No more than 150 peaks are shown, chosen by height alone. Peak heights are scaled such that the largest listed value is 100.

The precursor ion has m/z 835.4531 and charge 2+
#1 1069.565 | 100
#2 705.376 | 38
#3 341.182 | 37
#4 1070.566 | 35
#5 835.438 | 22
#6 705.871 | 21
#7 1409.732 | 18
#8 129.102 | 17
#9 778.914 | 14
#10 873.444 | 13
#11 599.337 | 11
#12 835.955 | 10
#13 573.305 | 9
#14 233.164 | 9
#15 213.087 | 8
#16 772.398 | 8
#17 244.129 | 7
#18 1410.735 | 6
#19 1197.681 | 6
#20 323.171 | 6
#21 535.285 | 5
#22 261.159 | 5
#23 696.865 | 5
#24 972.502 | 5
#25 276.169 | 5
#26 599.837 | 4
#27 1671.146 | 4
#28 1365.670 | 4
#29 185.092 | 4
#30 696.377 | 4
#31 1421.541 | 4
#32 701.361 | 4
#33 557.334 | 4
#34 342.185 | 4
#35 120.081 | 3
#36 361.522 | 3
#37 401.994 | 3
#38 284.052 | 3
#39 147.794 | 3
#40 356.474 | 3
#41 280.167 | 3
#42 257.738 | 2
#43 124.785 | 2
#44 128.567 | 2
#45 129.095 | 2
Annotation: 276.169 (y2 +TR) | 573.305 (y5 +PAE) | 701.361 (y6 +Q) | 772.398 (y7 +A) | 873.444 (y8 +T) | 972.502 (y9 +V) | 1069.565 (y10 +P) | 535.285 (y10(2+)) | 1197.681 (y11 +K) | 599.337 (y11(2+)) | 1409.732 (y13 +PD) | 705.376 (y13(2+)) | 778.914 (y14(2+) +F) | 261.159 (b2 +IF) | 696.377 (y13-H2O(2+)) | 696.865 (y13-NH3(2+)) | 233.164 (a2) | 185.092 (internal-PD-CO) | 213.087 (internal-PD) | 244.129 (internal-DK) | 341.182 (internal-PDK) | 120.081 (F immonium) | 342.185 (internal-PDK 13C) | 599.837 (y11(2+) 13C) | 705.871 (y13(2+) 13C) | 1070.566 (y10 13C) | 1410.735 (y13 13C)
Likeliest peptide: IFPDKPVTAQPAETR
Posterior probability: 99%
Mods: none; Formula: C75H120N20O23; Precursor error: +4.9 ppm; Share of listed intensity explained: 80%; Bonds covered: 10 of 14; Order taken from the database: P3-D4, P11-E13, T14-R15

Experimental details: Organisms in this study: Anaerostipes caccae and Pseudoramibacter alactolyticus. The sample: material: cells; time: mid-exponential phase. Digestion protease: trypsin. MS2 spectra: HCD, acquired on Q Exactive.